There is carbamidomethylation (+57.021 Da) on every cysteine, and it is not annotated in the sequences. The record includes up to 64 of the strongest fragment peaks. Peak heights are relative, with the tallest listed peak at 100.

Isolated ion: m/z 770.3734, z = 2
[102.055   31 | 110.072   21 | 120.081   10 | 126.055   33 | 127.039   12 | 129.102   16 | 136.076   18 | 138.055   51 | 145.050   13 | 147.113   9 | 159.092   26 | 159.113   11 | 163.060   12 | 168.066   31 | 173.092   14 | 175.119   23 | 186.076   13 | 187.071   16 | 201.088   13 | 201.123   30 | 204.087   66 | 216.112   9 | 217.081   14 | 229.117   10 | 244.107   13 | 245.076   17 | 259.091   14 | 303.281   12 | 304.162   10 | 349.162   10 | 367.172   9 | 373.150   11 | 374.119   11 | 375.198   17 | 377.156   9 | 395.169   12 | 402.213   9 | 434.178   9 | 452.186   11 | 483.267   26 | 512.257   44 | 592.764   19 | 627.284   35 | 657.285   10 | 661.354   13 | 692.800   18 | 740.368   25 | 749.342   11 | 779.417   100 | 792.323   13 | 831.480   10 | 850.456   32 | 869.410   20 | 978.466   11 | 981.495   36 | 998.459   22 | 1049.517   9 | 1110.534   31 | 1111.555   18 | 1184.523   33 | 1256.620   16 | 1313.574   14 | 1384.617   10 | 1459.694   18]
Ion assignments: y1+ (175.119); y5+ (483.267); y9+ (779.417); y10+ (850.456); y11+ (981.495); y12+ (1110.534); a2+ (159.113); int(GWE) (373.150); imm. E (102.055); imm. W (159.092)
Possible sequences:
#1 SVGWEMAPAGAPGPGR	0.90
Calculated mass: 1538.7300 Da
Error: +1.5 ppm
Bond coverage: 6 of 15
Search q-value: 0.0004
From protein: Immunoglobulin superfamily member 8 (IGSF8, Q969P0)
Specificity: one end was not made by the enzyme
Order not shown by the fragments: S1-W4, P8-A11, P12-G15

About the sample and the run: Sample from Homo sapiens. Sample details: material: brain tissue; clinical group: control. Digestion enzyme: trypsin. The peptide ions were fragmented by HCD; the mass spectrometer was Q Exactive HF.